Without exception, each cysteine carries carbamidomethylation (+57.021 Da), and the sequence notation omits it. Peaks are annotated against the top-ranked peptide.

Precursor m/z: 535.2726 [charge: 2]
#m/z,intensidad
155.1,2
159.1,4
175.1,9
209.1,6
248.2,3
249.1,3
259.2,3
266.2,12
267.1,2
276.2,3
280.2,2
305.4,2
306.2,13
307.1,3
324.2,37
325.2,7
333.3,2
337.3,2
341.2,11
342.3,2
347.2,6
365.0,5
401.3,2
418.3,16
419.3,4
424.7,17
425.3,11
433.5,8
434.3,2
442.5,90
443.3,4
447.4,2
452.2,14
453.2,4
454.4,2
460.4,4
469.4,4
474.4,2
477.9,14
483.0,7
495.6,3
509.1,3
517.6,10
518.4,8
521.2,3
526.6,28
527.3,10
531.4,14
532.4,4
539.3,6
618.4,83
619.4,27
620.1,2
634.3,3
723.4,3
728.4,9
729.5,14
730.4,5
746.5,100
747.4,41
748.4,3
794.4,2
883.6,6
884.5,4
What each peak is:
  175.1 y1
  276.2 y2
  347.2 y3
  418.3 y4
  531.4 y5
  266.2 y5++
  618.4 y6
  746.5 y7
  883.6 y8
  442.5 y8++
  477.9 y9++
  324.2 b3
  452.2 b4
  539.3 b5
  723.4 b7
  794.4 b8
  259.2 y2-NH3
  401.3 y4-NH3
  728.4 y7-H2O
  729.5 y7-NH3
  306.2 b3-H2O
  521.2 b5-H2O
  634.3 b6-H2O
  159.1 a2
  526.6 p-H2O++
  419.3 y4 13C
  453.2 b4 13C
  532.4 y5 13C
  619.4 y6 13C
  730.4 y7-NH3 13C
  747.4 y7 13C
  884.5 y8 13C
Sequences that fit:
1. DAHQSIAATR, 0.99
PTMs: none; Calculated mass: 1068.5312 Da; Matched intensity: 79%; Cleavages seen: 9 of 9; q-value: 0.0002; Precursor neutral mass: 1068.531 Da

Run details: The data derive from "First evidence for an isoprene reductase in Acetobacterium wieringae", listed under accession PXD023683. The peptides result from digestion with trypsin. Acquisition: HCD on Orbitrap Fusion Lumos. Expect fragment mass errors of up to 0.5 m/z.